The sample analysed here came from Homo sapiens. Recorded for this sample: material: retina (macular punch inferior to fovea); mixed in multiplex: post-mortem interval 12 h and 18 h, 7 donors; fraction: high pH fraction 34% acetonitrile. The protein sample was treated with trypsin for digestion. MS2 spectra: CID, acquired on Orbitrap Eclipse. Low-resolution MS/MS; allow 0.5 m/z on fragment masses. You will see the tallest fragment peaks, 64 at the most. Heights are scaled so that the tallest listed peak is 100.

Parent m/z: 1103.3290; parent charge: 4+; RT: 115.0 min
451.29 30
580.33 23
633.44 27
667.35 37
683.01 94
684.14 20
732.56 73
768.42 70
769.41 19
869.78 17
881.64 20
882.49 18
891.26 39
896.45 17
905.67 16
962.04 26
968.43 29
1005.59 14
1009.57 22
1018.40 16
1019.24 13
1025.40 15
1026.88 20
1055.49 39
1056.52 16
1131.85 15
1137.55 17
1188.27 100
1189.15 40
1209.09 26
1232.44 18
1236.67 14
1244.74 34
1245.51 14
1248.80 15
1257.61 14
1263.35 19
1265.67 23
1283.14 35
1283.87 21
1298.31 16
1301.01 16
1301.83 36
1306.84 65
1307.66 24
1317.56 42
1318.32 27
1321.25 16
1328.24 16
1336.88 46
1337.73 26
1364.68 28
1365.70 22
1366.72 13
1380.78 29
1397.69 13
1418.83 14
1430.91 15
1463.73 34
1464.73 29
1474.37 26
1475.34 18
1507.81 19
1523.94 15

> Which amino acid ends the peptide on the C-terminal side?
Lysine, i.e. K.

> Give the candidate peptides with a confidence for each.
[+304.2071]-VGASNYLQQVVSTFSDM[+15.9949]NIILAGGQVDNLSSLTSEK[+304.2071] (confidence 99%)

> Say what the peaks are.
451.29  y1
580.33  y2
667.35  y3
683.01  b10^2
732.56  b11^2
768.42  y4
769.41  y4 M+1
896.45  b6
905.67  y15^2
962.04  y16^2
968.43  y6
1009.57  b7
1055.49  y7
1056.52  y7 M+1
1131.85  b18^2 or y19^2
1137.55  b8
1188.27  b19^2
1244.74  b20^2
1263.35  y21^2
1265.67  b9
1301.01  b21^2
1306.84  y22^2
1336.88  b22^2
1364.68  b10
1365.70  b10 M+1
1397.69  y10
1430.91  y24^2
1463.73  b11
1464.73  b11 M+1
1474.37  y25^2
1523.94  y26^2